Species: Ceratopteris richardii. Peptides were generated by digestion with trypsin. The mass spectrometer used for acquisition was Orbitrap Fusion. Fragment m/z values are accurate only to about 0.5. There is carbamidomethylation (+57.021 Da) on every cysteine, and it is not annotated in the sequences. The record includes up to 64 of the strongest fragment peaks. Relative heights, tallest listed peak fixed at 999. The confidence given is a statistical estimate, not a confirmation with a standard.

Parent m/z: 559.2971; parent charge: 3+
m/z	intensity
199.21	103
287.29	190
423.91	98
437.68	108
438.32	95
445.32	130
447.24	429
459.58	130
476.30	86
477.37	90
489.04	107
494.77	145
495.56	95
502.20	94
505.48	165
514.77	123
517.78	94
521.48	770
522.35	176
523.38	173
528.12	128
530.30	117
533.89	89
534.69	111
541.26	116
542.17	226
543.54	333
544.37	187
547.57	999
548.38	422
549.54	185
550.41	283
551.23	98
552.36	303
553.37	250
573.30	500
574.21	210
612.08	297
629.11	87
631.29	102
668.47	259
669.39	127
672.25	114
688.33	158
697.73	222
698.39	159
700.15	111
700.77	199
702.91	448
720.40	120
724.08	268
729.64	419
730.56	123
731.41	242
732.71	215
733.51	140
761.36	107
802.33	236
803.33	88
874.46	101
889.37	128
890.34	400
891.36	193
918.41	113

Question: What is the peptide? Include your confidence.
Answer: NPELGHILNDPSTLR, firm

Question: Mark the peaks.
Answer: b(8)++ = 437.68; y(4) = 476.30; b(9)++ = 494.77; y(9)++ = 514.77; y(14)+++ = 521.48; b(10)-H2O++ = 543.54; b(10)++ = 552.36; y(5) = 573.30; y(5) 13C = 574.21; y(11)++ = 612.08; b(6)-NH3 = 631.29; y(12)++ = 668.47; y(6) = 688.33; b(7) = 761.36; y(7) = 802.33; y(7) 13C = 803.33; b(8) = 874.46